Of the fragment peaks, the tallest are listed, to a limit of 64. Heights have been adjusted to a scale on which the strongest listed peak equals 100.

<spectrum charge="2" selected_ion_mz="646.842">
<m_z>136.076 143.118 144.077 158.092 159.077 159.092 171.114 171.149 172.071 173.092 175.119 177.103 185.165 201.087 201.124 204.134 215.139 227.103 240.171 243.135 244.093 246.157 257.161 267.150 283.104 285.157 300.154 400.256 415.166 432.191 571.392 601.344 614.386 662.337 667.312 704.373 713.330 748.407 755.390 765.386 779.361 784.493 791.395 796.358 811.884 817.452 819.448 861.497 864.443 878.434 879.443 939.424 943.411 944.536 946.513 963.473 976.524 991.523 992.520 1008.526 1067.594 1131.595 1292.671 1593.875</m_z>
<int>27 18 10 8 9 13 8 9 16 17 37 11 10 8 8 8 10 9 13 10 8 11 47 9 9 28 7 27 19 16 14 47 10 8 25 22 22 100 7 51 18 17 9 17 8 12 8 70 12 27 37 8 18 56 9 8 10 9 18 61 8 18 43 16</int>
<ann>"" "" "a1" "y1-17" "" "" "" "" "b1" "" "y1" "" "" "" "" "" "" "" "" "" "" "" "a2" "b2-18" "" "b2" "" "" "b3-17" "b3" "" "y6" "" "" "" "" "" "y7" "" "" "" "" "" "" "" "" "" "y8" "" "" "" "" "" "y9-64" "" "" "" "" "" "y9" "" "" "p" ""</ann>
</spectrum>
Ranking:
#1 [Carbamidomethyl]-NLM[Oxidation]IFGQGAIR (prob. 80%)

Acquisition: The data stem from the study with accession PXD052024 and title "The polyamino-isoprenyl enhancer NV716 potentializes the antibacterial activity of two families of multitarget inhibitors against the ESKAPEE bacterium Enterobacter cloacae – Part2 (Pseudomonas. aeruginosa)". The sample comes from Pseudomonas aeruginosa BWHPSA046. Enzymatic digestion was performed using trypsin. For these measurements the instrument was Q Exactive Plus. Multiply charged fragments may be listed at their singly charged m/z, since the data were charge-deconvoluted.